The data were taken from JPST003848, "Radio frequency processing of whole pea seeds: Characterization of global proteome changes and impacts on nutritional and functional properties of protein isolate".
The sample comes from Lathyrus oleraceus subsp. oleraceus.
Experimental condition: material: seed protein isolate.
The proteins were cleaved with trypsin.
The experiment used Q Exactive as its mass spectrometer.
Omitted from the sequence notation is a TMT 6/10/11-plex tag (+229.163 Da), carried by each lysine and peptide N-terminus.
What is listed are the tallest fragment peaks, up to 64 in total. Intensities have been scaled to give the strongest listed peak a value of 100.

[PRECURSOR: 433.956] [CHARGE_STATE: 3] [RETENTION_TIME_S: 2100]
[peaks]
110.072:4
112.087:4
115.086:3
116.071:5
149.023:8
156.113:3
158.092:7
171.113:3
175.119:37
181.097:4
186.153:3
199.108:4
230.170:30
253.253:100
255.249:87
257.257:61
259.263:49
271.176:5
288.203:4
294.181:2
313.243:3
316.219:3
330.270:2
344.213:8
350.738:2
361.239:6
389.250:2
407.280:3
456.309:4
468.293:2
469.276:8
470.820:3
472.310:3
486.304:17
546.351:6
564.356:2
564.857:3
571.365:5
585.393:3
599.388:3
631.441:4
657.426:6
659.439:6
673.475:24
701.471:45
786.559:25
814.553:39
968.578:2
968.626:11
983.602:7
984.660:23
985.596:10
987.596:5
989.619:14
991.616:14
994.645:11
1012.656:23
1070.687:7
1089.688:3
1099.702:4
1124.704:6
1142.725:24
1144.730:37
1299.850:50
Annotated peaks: 112.087: immonium R-17 | 158.092: y1-17 | 175.119: y1 | 230.170: intact tag | 271.176: y2-17 | 288.203: y2 | 316.219: a1 | 344.213: b1 | 389.250: y3 | 456.309: b4(2+) | 468.293: y4-18 | 469.276: y4-17 | 486.304: y4 | 599.388: y5 | 673.475: a2 | 701.471: b2 | 786.559: a3 | 814.553: b3 | 984.660: a5 | 994.645: b5-18 | 1012.656: b5 | 1299.850: prec
Sequence: NKLPTIR
Confidence: almost certain
PTMs: only the fixed ones; Formula: C53[13C]8H108N14[15N]2O14; Monoisotopic mass: 1298.8440 Da; Intensity explained: 41%; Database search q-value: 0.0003; From protein: V-type proton ATPase subunit E1 (KIW84_025396, A0A9D5B8X4); Protein positions: 268-274; Protein's organism: Pisum sativum; Neutral mass: 1298.846 Da